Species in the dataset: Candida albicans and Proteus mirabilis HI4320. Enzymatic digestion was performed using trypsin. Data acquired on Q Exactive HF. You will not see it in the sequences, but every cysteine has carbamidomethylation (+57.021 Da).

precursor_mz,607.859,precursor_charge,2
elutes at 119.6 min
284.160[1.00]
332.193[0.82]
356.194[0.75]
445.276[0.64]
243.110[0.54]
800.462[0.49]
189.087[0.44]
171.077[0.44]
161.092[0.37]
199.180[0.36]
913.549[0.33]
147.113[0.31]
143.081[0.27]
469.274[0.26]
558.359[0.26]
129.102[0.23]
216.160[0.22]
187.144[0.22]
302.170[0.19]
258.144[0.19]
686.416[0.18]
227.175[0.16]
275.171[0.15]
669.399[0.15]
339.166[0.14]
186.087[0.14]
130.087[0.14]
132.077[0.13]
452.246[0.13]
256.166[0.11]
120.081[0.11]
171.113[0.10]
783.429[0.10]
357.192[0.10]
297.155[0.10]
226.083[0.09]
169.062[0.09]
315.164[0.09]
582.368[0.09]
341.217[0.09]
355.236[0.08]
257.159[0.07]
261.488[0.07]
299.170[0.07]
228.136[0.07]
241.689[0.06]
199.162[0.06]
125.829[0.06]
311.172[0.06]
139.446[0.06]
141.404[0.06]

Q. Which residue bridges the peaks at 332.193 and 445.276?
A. That is a gap of 113.083, so it matches leucine or isoleucine (L/I) (residue mass 113.084).

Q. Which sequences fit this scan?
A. STLLNQLLGQK
Est. probability: 99%

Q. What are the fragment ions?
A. 129.102 (y1-H2O), 130.087 (y1-NH3), 147.113 (y1), 161.092 (a2), 171.077 (b2-H2O), 171.113 (int LG), 186.087 (int GQ), 189.087 (b2), 199.180 (int LL-CO), 227.175 (int LL), 228.136 (int LN), 243.110 (int NQ), 257.159 (y2-H2O), 258.144 (y2-NH3), 275.171 (y2), 284.160 (b3-H2O), 299.170 (int LGQ), 302.170 (b3), 315.164 (y3-NH3), 332.193 (y3), 341.217 (int LLN), 355.236 (int QLL), 356.194 (int LNQ), 445.276 (y4), 469.274 (int LLNQ), 558.359 (y5), 669.399 (y6-NH3), 686.416 (y6), 783.429 (y7-NH3), 800.462 (y7), 913.549 (y8)

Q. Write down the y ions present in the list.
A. y1, y2, y3, y4, y5, y6, y7 and y8.